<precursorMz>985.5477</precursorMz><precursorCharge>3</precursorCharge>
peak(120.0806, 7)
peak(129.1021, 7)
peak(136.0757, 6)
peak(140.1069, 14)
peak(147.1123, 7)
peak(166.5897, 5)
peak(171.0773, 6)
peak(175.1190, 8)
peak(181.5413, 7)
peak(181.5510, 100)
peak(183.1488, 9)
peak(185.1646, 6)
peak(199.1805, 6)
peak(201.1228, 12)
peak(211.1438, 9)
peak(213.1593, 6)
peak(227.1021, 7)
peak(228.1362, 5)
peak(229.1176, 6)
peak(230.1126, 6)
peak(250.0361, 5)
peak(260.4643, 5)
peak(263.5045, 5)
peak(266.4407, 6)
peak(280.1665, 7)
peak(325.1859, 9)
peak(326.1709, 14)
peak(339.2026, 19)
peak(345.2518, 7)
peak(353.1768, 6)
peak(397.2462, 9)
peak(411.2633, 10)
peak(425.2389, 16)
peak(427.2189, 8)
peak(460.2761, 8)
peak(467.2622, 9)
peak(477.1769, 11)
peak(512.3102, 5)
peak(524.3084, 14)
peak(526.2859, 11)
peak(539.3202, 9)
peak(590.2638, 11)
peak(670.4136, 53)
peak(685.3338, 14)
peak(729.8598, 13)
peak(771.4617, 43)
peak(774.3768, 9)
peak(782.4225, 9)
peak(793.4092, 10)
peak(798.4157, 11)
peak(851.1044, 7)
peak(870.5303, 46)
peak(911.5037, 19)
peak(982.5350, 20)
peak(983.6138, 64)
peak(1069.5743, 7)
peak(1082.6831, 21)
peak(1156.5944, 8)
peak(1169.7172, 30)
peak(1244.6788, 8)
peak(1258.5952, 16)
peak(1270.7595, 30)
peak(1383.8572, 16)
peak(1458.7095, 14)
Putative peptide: VTPLQQMLASC[Carbamidomethyl]TGAILTSVIVTPLDVVK (99%)
PTMs: carbamidomethylation on C11; Chemical formula: C131H228N32O40S2; Calculated monoisotopic mass: 2953.6232 Da; Mass error: -0.7 ppm; Matched intensity: 62%; Cleavages seen: 19 of 27; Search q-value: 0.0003
Ion assignments:
* 983.6138 = y9
* 670.4136 = y6
* 870.5303 = y8
* 771.4617 = y7
* 1169.7172 = y11
* 1270.7595 = y12
* 1082.6831 = y10
* 982.5350 = b9
* 911.5037 = b8
* 339.2026 = int(PLQ)
* 1383.8572 = y13
* 425.2389 = int(PLDV)
* 326.1709 = int(PLD)
* 1458.7095 = b14
* 524.3084 = int(PLDVV)
* 201.1228 = b2
* 798.4157 = b7
* 411.2633 = b4
* 183.1488 = int(PL-CO)
* 467.2622 = int(PLQQ)
* 211.1438 = int(PL)
* 539.3202 = b5
* 427.2189 = int(TPLD)
* 460.2761 = y4
* 129.1021 = y1-H2O
* 1069.5743 = b10
* 280.1665 = b3-H2O
* 345.2518 = y3
* 147.1123 = y1
* 229.1176 = int(LD)
* 213.1593 = int(VI)
* 230.1126 = int(TGA)
* 185.1646 = int(VI-CO)

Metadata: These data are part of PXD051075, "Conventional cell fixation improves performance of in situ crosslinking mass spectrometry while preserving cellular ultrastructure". The study's record names Escherichia coli and Homo sapiens. Sample details: strain: A549; material: cells; treatment: no fixation; dose: 1 mM labeling reagent; time: 30 min labeling; medium: Ham's F-12K with 10% FBS. Cleaved with trypsin. Mass spectrometer: Orbitrap Eclipse. Fragmentation method: HCD.